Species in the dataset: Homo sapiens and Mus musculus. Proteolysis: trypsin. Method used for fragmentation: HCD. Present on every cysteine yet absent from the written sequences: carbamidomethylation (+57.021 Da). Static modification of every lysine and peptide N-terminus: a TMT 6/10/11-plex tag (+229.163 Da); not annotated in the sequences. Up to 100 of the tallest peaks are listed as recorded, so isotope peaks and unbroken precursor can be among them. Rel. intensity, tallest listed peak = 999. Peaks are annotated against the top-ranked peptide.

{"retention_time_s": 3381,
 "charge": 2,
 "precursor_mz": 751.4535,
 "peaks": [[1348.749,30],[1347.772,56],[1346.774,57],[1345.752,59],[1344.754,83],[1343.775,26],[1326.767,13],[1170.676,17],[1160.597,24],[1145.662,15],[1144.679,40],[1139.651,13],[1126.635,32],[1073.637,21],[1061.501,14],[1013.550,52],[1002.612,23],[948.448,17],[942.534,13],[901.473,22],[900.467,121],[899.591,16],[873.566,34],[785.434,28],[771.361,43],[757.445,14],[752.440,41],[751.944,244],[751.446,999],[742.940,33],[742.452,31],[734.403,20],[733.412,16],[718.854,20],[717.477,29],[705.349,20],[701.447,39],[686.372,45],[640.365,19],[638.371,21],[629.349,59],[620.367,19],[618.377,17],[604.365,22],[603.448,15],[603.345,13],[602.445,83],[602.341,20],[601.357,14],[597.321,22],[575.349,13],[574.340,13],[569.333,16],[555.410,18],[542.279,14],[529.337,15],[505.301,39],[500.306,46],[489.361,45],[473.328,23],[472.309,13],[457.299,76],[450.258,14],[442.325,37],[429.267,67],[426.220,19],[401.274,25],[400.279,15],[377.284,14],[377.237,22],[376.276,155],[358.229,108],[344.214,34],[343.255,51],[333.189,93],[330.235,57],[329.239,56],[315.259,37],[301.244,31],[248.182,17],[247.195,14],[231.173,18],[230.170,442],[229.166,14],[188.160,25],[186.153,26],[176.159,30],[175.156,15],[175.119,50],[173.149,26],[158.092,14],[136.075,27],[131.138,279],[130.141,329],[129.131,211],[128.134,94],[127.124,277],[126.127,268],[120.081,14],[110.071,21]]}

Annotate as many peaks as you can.
y1 (376.28), y2 (489.36), y3 (602.45), y4 (717.48), y6 (873.57), y7 (1002.61), y8 (1073.64), y9 (1144.68), b1 (358.23), b2 (429.27), b3 (500.31), b4 (629.35), b5 (686.37), b6 (785.43), b7 (900.47), b8 (1013.55), b9 (1126.64), a1 (330.24), a2 (401.27), a3 (472.31), a4 (601.36), a6 (757.45), prec-H2O²⁺ (742.45), prec-NH3²⁺ (742.94), tag ion (230.17), reporter (126.13), reporter (127.12), reporter (128.13), reporter (129.13), reporter (130.14), reporter (131.14), tag ion M+1 (231.17), y3 M+1 (603.45), b7 M+1 (901.47)

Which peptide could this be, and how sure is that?
* QAAEGVDLIK: 0.99

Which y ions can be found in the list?
y1, y2, y3, y4, y6, y7, y8 and y9.

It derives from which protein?
Small ribosomal subunit protein mS22 (Mrps22, Q9CXW2, Mus musculus), residues 319 to 328.